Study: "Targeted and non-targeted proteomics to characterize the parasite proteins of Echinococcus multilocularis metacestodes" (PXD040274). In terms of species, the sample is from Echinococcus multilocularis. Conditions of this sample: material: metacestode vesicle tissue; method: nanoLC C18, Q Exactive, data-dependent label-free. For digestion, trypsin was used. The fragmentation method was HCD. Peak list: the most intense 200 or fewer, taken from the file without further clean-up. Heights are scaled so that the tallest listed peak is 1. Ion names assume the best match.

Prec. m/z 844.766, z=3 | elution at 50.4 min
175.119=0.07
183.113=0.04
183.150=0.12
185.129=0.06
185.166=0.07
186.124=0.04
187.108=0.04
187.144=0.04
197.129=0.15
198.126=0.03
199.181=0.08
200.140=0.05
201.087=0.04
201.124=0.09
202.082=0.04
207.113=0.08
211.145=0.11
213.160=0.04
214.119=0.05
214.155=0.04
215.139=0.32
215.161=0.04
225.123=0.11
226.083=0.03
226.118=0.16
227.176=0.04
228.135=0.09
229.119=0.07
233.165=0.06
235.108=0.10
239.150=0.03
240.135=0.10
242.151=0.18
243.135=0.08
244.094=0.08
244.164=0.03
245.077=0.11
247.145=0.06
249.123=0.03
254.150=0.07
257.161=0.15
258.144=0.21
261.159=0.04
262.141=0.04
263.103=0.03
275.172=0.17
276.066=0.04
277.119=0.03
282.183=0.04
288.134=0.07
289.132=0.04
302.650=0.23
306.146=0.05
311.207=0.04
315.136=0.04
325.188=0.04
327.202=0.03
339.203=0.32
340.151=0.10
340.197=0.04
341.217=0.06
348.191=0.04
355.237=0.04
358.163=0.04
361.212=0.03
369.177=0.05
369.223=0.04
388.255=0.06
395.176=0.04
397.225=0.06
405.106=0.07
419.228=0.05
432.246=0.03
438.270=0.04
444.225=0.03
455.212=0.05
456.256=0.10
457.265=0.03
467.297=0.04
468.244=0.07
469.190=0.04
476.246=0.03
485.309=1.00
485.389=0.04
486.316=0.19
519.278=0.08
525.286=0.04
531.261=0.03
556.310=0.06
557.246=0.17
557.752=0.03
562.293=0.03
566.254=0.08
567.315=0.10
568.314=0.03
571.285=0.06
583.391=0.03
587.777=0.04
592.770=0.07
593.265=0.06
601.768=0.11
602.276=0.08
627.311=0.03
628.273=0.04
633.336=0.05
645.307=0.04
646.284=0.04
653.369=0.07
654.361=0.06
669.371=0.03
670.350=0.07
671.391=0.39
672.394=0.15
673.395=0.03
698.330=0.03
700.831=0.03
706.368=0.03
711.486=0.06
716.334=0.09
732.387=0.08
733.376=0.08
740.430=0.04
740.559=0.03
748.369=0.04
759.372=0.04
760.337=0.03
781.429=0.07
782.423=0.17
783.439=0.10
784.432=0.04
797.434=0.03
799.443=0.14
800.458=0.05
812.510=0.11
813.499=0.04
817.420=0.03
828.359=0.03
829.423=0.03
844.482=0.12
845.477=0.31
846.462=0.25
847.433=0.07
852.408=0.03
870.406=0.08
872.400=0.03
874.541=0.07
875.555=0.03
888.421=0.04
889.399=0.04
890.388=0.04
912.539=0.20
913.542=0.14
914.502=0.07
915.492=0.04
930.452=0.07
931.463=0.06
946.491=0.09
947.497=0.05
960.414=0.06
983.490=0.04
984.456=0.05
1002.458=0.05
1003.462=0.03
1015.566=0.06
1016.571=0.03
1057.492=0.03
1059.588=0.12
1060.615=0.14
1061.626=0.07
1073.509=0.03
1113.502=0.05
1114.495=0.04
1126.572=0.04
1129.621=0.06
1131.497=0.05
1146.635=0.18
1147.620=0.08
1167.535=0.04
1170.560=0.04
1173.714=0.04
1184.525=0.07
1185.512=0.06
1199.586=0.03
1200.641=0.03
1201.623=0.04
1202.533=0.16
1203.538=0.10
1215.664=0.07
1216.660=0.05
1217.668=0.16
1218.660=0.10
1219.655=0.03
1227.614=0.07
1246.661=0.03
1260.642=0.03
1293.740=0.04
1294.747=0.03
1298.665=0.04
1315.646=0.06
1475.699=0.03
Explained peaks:
- 275.172: y2
- 388.255: y3
- 485.309: y4
- 671.391: y5
- 799.443: y6
- 912.539: y7
- 1059.588: y8
- 1146.635: y9
- 1217.668: y10
- 243.135: b2
- 358.163: b3
- 888.421: b7
- 1002.458: b8
- 1131.497: b9
- 566.254: b9^2+
- 1202.533: b10
- 601.768: b10^2+
- 1315.646: b11
- 257.161: y2-18
- 258.144: y2-17
- 467.297: y4-18
- 654.361: y5-17
- 782.423: y6-17
- 1129.621: y9-17
- 1200.641: y10-17
- 225.123: b2-18
- 340.151: b3-18
- 469.190: b4-18
- 870.406: b7-18
- 984.456: b8-18
- 1113.502: b9-18
- 557.246: b9-18^2+
- 1184.525: b10-18
- 1185.512: b10-17
- 592.770: b10-18^2+
- 593.265: b10-17^2+
- 215.139: a2
- 183.150: internal PL-28
- 185.129: internal AI
- 200.140: internal LN-28
- 201.087: internal EA
- 201.124: internal LD-28
- 207.113: internal SF-28
- 211.145: internal PL
- 214.155: internal LQ-28
- 226.083: internal NE-18
- 228.135: internal LN
- 229.119: internal LD
- 233.165: internal FL-28
- 235.108: internal SF
- 242.151: internal LQ
- 244.094: internal NE
- 245.077: internal DE
- 261.159: internal FL
- 288.134: internal ASF-18
- 289.132: internal C[+57.0215]K
- 306.146: internal ASF
- 339.203: internal PLQ
- 348.191: internal SFL
- 397.225: internal WPL
- 405.106: internal DEC[+57.0215]
- 419.228: internal IASF
- 525.286: internal LQWP
- 531.261: internal EC[+57.0215]KL
- 486.316: y4 iso1
- 557.752: b9-18^2+ iso1
- 602.276: b10^2+ iso1
- 672.394: y5 iso1
- 673.395: y5 iso2
- 913.542: y7 iso1
- 1003.462: b8 iso1
- 1203.538: b10 iso1
Matches:
#1 ELDEC[+57.0215]KLNEAIASFLQWPLQK - 99%
Modified residues: carbamidomethylation on C5
Formula: C114H178N28O35S
Explained intensity: 52%
Backbone bonds with an ion: 15 of 20
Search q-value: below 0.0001
Source protein: Ubiquitin carboxyl-terminal hydrolase 7 (EmuJ_000875300, A0A068YCW6)
Residues: 608-628
Organism: Echinococcus multilocularis
Measured neutral mass: 2531.276 Da
Order not shown by the fragments: E1-L2, E4-L7, Q20-K21